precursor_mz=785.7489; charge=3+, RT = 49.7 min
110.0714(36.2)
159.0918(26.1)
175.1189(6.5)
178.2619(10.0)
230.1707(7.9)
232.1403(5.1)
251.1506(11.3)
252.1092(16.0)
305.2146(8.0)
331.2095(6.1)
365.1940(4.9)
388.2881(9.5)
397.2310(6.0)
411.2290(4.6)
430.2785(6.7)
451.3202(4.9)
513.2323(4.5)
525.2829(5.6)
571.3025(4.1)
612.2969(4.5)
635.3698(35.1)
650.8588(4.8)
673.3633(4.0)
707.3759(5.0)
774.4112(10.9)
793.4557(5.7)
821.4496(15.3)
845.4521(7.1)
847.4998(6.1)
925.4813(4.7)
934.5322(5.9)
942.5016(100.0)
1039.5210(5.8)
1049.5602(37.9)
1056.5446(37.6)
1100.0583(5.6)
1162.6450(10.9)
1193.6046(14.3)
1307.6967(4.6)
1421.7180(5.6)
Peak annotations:
175.1189 → y1 +R
232.1403 → y2 +G
331.2095 → y3 +V
430.2785 → y4 +V
673.3633 → y6 +NE
774.4112 → y7 +T
845.4521 → y8 +A
942.5016 → y9 +P
1056.5446 → y10 +N
1193.6046 → y11 +H
1421.7180 → y13 +DI
635.3698 → b3 +SDK(tmtpro)
821.4496 → b4 +W
411.2290 → b4++
934.5322 → b5 +I
1049.5602 → b6 +D
525.2829 → b6++
1162.6450 → b7 +I
707.3759 → b9++ +HN
925.4813 → y9-NH3
1039.5210 → y10-NH3
793.4557 → a4
251.1506 → int IH
252.1092 → int HN
365.1940 → int IHN
513.2323 → int PATNE
612.2969 → int PATNEV
847.4998 → int DK(tmtpro)WI
110.0714 → imm. H
159.0918 → imm. W
305.2146 → cleaved tag
Best hit: SDK(tmtpro)WIDIHNPATNEVVGR (very strong, 99%)
Mods: a TMTpro tag on K3; Molecular formula: C97[13C]7H164N28[15N]2O32; Monoisotopic mass: 2354.2303 Da; Precursor mass error: -2.3 ppm; Matched intensity: 89%; Bonds covered: 14 of 17; Protein: Methylmalonate-semialdehyde/malonate-semialdehyde dehydrogenase [acylating], mitochondrial (Aldh6a1, Q9EQ20); Taxon: Mus musculus; Stretches of unproven order: S1-K3, N13-E14

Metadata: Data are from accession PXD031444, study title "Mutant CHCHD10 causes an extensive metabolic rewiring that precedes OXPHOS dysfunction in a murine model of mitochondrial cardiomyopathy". Sample species: Mus musculus. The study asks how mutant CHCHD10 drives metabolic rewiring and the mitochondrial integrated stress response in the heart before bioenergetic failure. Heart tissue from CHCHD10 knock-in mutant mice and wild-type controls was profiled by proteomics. Sample details: material: heart. Digestion enzyme: trypsin. Mass spectrometer: Orbitrap Fusion Lumos. Fragmentation method: HCD.